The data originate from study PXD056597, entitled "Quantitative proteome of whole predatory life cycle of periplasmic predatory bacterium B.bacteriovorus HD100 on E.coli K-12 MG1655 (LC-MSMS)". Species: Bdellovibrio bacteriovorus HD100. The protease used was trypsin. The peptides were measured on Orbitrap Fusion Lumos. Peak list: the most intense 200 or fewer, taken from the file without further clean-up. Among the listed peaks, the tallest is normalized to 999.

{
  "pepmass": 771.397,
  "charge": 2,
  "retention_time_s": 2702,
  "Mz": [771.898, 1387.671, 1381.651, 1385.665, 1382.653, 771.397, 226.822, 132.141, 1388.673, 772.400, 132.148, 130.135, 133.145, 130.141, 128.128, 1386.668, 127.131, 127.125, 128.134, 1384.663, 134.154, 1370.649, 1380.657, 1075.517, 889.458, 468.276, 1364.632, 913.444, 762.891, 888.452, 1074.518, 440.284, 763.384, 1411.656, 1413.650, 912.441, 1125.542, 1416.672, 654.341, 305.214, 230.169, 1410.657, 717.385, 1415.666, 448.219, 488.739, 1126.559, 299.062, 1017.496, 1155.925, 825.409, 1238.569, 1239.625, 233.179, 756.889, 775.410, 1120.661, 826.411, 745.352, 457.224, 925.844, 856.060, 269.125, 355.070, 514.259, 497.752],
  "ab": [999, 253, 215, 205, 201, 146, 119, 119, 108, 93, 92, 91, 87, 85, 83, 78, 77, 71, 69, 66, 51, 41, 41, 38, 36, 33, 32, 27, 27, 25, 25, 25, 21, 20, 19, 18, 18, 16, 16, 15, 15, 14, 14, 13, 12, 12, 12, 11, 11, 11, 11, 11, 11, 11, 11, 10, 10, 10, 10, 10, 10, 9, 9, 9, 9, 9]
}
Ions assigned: 127.125 -> tag reporter, 127.131 -> tag reporter, 128.128 -> tag reporter, 128.134 -> tag reporter, 130.135 -> tag reporter, 130.141 -> tag reporter, 132.141 -> tag reporter, 132.148 -> tag reporter, 133.145 -> tag reporter, 134.154 -> tag reporter, 305.214 -> intact tag, 440.284 -> a1, 468.276 -> b1, 514.259 -> y4-NH3, 654.341 -> b3, 717.385 -> y6, 762.891 -> precursor-NH3++, 771.397 -> precursor++, 825.409 -> b5, 826.411 -> b5 M+1, 888.452 -> y8, 912.441 -> b6, 1017.496 -> y9, 1074.518 -> y10, 1125.542 -> b8
Ranked matches:
1. (tmtpro)-YGENGSVNLER (confidence 90%)
Bonds covered: 6 of 10
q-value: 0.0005
Protein: Uncharacterized protein (Bd3697, Q6MH60)
Protein positions: 288-298
Taxon: Bdellovibrio bacteriovorus
Precursor neutral mass: 1540.779 Da
Order not shown by the fragments: N4-G5, V7-N8, L9-R11